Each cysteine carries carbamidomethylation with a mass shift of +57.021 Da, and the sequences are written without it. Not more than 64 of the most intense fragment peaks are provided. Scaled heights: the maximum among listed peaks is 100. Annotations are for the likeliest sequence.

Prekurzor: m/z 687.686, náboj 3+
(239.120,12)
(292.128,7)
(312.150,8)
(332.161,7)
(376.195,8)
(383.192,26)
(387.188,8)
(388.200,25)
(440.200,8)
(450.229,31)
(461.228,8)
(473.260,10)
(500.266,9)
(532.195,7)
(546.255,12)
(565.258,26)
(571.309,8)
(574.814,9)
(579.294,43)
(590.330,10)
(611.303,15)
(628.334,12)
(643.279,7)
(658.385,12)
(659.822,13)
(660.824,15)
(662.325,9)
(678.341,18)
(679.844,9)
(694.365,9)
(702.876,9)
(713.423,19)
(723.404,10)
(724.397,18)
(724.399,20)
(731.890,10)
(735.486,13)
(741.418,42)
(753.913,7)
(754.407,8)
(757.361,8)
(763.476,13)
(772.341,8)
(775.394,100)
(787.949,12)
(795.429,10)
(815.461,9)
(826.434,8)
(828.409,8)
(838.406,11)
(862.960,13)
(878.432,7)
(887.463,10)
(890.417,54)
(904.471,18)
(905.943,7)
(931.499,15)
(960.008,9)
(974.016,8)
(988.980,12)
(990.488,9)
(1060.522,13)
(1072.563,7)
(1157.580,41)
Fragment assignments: 450.229 = y4; 565.258 = y5 +D; 678.341 = y6 +L; 775.394 = y7 +P; 388.200 = y7++; 890.417 = y8 +D; 1060.522 = y10 +AV; 1157.580 = y11 +P; 579.294 = y11++; 660.824 = y12++ +Y; 571.309 = b5; 628.334 = b6 +G; 741.418 = b7 +I; 904.471 = b8 +Y; 1072.563 = b10 +PA; 312.150 = b3-NH3; 611.303 = b6-NH3; 723.404 = b7-H2O; 724.397 = b7-NH3; 887.463 = b8-NH3; 713.423 = a7; 332.161 = YPA internal; 383.192 = PAVD internal; 387.188 = SELG internal
Match: QISELGIYPAVDPLDSTSR (confidence 99%)
Chemical formula: C90H145N23O32
Theoretical neutral mass: 2060.0426 Da
Matched intensity: 59%
Bonds covered: 11 of 18
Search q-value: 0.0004
Neutral mass: 2060.036 Da

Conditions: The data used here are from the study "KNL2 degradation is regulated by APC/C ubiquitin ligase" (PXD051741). The biological material was derived from Arabidopsis thaliana. Sample conditions: extract: IgG bead affinity purification, in-gel tryptic digest. Enzymatic digestion was performed using trypsin. The peptides were measured on maXis.